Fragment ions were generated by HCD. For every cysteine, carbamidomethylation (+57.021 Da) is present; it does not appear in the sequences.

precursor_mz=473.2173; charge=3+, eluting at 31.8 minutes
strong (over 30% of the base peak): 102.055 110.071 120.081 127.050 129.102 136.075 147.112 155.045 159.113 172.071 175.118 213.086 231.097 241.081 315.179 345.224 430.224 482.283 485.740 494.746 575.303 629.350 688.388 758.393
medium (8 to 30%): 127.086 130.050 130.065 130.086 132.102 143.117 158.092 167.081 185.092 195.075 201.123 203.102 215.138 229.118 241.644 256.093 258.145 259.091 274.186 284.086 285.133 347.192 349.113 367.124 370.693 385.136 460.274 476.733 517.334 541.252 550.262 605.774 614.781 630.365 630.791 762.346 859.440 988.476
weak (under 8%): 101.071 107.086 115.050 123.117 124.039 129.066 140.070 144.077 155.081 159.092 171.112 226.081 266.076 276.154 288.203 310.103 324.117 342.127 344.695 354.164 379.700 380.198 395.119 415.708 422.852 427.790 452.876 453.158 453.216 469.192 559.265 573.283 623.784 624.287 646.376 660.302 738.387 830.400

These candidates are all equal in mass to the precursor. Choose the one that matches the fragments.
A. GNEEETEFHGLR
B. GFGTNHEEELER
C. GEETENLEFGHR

A, i.e. GNEEETEFHGLR. b and y ion matches: 16 for A, 1 for B and 3 for C.

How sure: 0.99
What each peak is:
mz,ion
345.224,y3
485.740,y8-H2O^2+
172.071,b2
482.283,y4
629.350,y5
155.045,b2-NH3
175.118,y1
110.071,immonium H
102.055,immonium E
430.224,y7^2+
120.081,immonium F
241.081,int EE-H2O
231.097,int ET
315.179,y5^2+
494.746,y8^2+
213.086,int ET-H2O
758.393,y6
284.086,b3-NH3
241.644,y4^2+
550.262,y9-H2O^2+
614.781,y10-H2O^2+
859.440,y7
259.091,int EE
370.693,y6-H2O^2+
203.102,int ET-CO
988.476,y8
285.133,int FH
143.117,int GL-CO
158.092,y1-NH3
624.287,y10^2+ 13C
559.265,y9^2+
623.784,y10^2+
144.077,a2
288.203,y2
171.112,int GL
379.700,y6^2+